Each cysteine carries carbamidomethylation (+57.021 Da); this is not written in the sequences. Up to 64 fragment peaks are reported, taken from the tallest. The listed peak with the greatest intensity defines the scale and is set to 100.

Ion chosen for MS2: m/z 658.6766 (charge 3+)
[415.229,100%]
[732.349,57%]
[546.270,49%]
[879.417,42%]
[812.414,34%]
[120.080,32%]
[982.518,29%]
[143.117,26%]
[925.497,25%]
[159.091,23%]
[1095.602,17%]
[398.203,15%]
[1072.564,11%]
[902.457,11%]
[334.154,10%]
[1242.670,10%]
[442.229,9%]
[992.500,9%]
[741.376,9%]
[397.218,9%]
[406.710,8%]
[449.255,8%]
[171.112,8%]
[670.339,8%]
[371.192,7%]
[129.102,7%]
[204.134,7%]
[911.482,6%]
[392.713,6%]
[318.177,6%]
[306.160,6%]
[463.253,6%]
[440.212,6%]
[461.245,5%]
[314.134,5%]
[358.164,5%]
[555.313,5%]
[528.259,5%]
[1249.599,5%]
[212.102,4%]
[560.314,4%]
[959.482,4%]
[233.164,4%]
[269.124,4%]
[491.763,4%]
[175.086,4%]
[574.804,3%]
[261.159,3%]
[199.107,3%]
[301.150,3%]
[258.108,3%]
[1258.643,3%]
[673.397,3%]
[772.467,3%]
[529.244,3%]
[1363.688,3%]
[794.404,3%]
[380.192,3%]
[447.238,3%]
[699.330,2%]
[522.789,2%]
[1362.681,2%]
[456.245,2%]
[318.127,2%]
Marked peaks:
- imm F, 120.080
- y1-H2O, 129.102
- a2, 143.117
- imm W, 159.091
- b2, 171.112
- internal-PT, 199.107
- y2, 204.134
- internal-PN, 212.102
- internal-LF-CO, 233.164
- internal-DAA, 258.108
- internal-LF, 261.159
- internal-PNG, 269.124
- y3-NH3, 301.150
- internal-FW-CO, 306.160
- internal-PTD, 314.134
- internal-WM, 318.127
- y3, 318.177
- internal-FW, 334.154
- y6-NH3^2+, 358.164
- internal-IDAA, 371.192
- y4-H2O, 397.218
- y4-NH3, 398.203
- y4, 415.229
- y7^2+, 440.212
- internal-PTDK, 442.229
- b9-H2O^2+, 447.238
- b9^2+, 456.245
- b10^2+, 491.763
- y5-NH3, 529.244
- y5, 546.270
- internal-PTDKI, 555.313
- internal-PTDKID, 670.339
- y6, 732.349
- y14-H2O^2+, 794.404
- y7, 879.417
- y16^2+, 902.457
- b9, 911.482
- b10, 982.518
- y8, 992.500
- b11, 1095.602
- b12, 1242.670
- y11, 1249.599
- y12, 1362.681
- y12 isotope, 1363.688
Candidate: GLPTDKIDAALFWMPNGK [99%]
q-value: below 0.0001
From protein: Matrix metalloproteinase-14 (MMP14, P50281)
Observed mass: 1973.008 Da
Order taken from the database: G1-L2, P3-K6, D8-A9, G17-K18

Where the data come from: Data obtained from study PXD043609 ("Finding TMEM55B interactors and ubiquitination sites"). The sample material stems from Homo sapiens. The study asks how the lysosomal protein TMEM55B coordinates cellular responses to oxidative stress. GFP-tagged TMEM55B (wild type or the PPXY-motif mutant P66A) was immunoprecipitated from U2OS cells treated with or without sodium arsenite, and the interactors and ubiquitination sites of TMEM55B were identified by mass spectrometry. Sample details: strain: U2OS; material: cells; genotype: overexpression of TMEM55B-GFP; extract: GFP immunoprecipitation, gel bands. The protein sample was treated with trypsin for digestion. Run on Orbitrap Fusion Lumos, fragmented with HCD.